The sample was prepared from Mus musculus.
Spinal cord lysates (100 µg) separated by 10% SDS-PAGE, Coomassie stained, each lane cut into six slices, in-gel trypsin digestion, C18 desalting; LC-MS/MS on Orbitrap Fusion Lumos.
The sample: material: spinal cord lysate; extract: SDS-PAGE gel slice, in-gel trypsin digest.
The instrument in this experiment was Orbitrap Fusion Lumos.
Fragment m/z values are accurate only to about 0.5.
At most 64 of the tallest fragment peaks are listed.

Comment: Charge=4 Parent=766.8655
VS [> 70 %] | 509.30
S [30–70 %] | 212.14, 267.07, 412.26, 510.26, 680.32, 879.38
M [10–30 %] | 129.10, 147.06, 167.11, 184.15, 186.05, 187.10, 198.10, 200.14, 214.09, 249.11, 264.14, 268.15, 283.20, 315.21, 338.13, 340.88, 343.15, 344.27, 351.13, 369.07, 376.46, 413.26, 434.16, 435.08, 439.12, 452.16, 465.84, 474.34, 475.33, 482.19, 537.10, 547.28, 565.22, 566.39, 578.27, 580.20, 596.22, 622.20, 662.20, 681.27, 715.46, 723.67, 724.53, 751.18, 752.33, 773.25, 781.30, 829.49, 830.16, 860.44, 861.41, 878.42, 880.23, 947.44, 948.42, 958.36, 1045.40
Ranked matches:
1. EHANIDAQSGSQAPNPSTTIS(+79.97)PGKSPPPAK (confidence 0.90)
2. EHANIDAQSGSQAPNPSTTISPGKS(+79.97)PPPAK (confidence 0.10)
Elemental formula: C126H203N38O49P
Error: +1.0 ppm
Share of listed intensity explained: 51%
Protein match: NAD-dependent protein deacetylase sirtuin-2 (Sirt2, Q8VDQ8)
Residues: 348-377
Organism: Mus musculus
Order not fixed by the main ion series: E1-H2, A7-Q8, S9-P14, N15-I20, S21-K24, P28-A29
Fragment assignments (best match): 147.06 y1, 315.21 y3, 412.26 y4, 509.30 y5, 596.22 y6, 1045.40 y10, 830.16 y16 2+, 267.07 b2, 338.13 b3, 452.16 b4, 565.22 b5, 283.20 b5 2+, 680.32 b6, 340.88 b6 2+, 879.38 b8, 129.10 y1-H2O, 200.14 y2-H2O, 578.27 y6-H2O, 860.44 y9-H2O, 947.44 y10-H3PO4, 249.11 b2-H2O, 434.16 b4-H2O, 547.28 b5-H2O, 878.42 y9 or y17 2+, 510.26 y5 iso1, 681.27 b6 iso1, 880.23 b8 iso1